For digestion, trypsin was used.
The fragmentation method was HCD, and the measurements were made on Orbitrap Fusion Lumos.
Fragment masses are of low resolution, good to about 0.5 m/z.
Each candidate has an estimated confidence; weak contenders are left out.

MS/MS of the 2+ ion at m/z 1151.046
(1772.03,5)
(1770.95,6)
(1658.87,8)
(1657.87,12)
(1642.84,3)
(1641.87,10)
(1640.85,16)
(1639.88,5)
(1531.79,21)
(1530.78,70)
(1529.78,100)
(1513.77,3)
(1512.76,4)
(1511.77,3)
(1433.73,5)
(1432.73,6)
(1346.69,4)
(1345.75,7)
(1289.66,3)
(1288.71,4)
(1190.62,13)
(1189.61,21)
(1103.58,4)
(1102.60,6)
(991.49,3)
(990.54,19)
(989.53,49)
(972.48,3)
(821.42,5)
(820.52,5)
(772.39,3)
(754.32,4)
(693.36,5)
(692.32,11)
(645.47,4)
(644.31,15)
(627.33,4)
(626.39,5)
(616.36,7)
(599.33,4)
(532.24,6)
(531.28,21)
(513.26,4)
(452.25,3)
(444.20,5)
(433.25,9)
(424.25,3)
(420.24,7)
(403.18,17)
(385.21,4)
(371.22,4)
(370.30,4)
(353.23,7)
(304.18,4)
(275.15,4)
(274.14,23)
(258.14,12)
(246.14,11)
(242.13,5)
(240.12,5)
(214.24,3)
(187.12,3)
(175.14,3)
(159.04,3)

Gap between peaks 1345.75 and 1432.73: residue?
Taking the difference yields 86.98, in agreement with serine (S), residue mass 87.03.

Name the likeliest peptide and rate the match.
SWEQIQPSGVSLPAEGSDEER, confident

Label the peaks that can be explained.
159.04 = imm W | 175.14 = y1 | 246.14 = a2 | 274.14 = b2 | 304.18 = y2 | 385.21 = b3-H2O | 403.18 = b3 | 433.25 = y3 | 513.26 = b4-H2O | 531.28 = b4 | 532.24 = b4 isotope | 616.36 = a5 | 626.39 = b5-H2O | 644.31 = b5 | 645.47 = b5 isotope | 692.32 = y6 | 693.36 = y6 isotope | 754.32 = b6-H2O | 772.39 = b6 | 820.52 = y16-H2O^2 | 821.42 = y7 | 972.48 = y9-NH3 | 989.53 = y9 | 990.54 = y9 isotope | 1102.60 = y10 | 1103.58 = y10 isotope | 1189.61 = y11 | 1190.62 = y11 isotope | 1288.71 = y12 | 1289.66 = y12 isotope | 1345.75 = y13 | 1346.69 = y13 isotope | 1432.73 = y14 | 1433.73 = y14 isotope | 1511.77 = y15-H2O | 1512.76 = y15-NH3 | 1513.77 = y15-NH3 isotope | 1529.78 = y15 | 1530.78 = y15 isotope | 1639.88 = y16-H2O | 1640.85 = y16-NH3 | 1641.87 = y16-NH3 isotope | 1657.87 = y16 | 1658.87 = y16 isotope | 1770.95 = y17 | 1772.03 = y17 isotope